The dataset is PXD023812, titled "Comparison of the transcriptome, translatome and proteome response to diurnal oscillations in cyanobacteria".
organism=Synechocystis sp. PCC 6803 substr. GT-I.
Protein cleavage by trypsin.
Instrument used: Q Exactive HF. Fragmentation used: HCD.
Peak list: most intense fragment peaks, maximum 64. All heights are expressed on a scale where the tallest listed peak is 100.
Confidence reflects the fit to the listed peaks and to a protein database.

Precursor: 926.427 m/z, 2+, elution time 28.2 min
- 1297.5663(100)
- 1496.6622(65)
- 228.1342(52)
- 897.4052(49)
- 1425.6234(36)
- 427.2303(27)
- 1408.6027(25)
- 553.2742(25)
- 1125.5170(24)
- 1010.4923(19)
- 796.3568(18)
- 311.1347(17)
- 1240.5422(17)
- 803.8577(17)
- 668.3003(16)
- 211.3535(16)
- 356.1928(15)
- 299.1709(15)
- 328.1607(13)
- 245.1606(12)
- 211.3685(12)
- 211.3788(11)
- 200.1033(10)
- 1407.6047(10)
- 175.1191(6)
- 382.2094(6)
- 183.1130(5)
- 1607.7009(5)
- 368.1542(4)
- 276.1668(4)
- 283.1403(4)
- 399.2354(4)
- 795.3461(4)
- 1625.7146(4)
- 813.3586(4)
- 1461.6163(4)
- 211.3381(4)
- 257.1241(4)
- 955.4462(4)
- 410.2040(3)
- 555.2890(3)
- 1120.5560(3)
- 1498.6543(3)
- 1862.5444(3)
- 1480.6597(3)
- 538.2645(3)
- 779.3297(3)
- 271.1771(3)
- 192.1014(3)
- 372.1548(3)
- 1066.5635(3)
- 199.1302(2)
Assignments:
175.1191  y1
276.1668  y2
553.2742  y5
668.3003  y6
796.3568  y7
897.4052  y8
1010.4923  y9
1125.5170  y10
1240.5422  y11
1297.5663  y12
1425.6234  y13
1496.6622  y14
228.1342  b3
356.1928  b4
427.2303  b5
555.2890  b6
955.4462  b10
779.3297  y7-NH3
1407.6047  y13-H2O
1408.6027  y13-NH3
1607.7009  y15-NH3
803.8577  y15-H2O++
410.2040  b5-NH3
538.2645  b6-NH3
399.2354  a5
200.1033  internal-QA
257.1241  internal-AQG
299.1709  internal-AVQ
328.1607  internal-QAQ
372.1548  internal-AQGD
Interpretation: GAVQAQGDDITQN(+0.98)GGYTR (confidence 0.99)
Modifications: deamidation on N13
Molecular formula: C75H118N24O31
From protein: Slr1032 protein (slr1032, P73142)
Observed mass: 1850.839 Da